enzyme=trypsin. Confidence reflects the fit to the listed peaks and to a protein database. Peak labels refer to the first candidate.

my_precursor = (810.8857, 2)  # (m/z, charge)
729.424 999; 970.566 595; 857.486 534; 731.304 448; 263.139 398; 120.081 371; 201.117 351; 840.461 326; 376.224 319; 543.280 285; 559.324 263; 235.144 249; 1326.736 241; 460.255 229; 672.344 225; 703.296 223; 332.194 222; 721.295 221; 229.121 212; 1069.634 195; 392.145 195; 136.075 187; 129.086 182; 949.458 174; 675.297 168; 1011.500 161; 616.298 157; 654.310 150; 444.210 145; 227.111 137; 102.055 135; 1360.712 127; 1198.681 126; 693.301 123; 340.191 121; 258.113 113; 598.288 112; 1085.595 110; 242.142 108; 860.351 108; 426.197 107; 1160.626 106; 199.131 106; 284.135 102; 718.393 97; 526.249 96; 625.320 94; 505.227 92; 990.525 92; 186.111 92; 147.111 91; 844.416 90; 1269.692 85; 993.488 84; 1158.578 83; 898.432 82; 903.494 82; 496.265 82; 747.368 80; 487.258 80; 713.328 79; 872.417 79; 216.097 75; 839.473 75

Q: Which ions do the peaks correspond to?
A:
949.458: y_8+
229.121: b_2+ +DL
444.210: b_4+ +TN
543.280: b_5+ +V
898.432: b_8+ +EPE
1011.500: b_9+ +L
1158.578: b_10+ +F
426.197: b_4-H2O+
526.249: b_5-NH3+
654.310: b_6-H2O+
993.488: b_9-H2O+
102.055: imm E
120.081: imm F

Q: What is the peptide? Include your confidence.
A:
1) DLTNVEPELFEDLS - 99%
Looks chimeric with: YVLITGAGAGSIGAEVLQGLVQGGAK, 3+, precursor 810.45. Ions: b_2+ 263.139, y_4+ 332.194, b_3+ 376.224, y_5+ 460.255, y_6+ 559.324, y_9+ 857.486, b_10+ 903.494, y_12+ 1198.681, b_15+ 1360.712